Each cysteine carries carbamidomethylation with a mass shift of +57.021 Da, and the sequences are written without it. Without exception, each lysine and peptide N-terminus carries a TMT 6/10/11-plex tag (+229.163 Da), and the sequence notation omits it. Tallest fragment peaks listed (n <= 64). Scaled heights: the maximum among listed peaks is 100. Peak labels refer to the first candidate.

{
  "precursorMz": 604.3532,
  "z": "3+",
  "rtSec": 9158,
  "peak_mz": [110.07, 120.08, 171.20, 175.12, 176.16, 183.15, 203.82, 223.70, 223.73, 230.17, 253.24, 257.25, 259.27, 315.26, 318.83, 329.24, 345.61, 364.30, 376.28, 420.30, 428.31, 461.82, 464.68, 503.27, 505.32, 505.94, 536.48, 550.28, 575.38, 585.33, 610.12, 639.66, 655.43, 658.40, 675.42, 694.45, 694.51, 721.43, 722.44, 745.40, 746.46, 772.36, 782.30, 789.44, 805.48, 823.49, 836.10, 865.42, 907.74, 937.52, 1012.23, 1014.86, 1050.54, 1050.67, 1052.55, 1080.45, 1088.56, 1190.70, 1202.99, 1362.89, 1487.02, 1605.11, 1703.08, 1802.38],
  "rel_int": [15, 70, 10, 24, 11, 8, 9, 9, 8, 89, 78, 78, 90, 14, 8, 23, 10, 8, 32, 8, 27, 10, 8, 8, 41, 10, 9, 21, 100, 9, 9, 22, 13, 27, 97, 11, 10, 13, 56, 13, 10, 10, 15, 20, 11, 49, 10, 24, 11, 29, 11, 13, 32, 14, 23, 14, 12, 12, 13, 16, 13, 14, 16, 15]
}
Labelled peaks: 376.28 y1, 505.32 y2, 675.42 y4, 746.46 y5, 329.24 b1, 428.31 b2, 575.38 b3, 722.44 b4, 823.49 b5, 937.52 b6, 658.40 y4-NH3, 805.48 b5-H2O, 694.45 a4, 120.08 imm F, 230.17 whole tag
Plausible peptides:
  VVFFTNQAGIEK [0.99]
PTMs: only the fixed ones; Chemical formula: C79[13C]8H137N17[15N]2O22; Calculated monoisotopic mass: 1810.0395 Da; Precursor error: -0.9 ppm; Bond coverage: 10 of 11; Protein's organism: Mytilus galloprovincialis; Precursor neutral mass: 1810.038 Da; Residues the ladder does not order: G9-I10

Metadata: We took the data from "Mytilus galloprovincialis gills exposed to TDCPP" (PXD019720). The material is from Mytilus galloprovincialis. Cleaved with trypsin. Instrument for these spectra: LTQ Orbitrap Elite.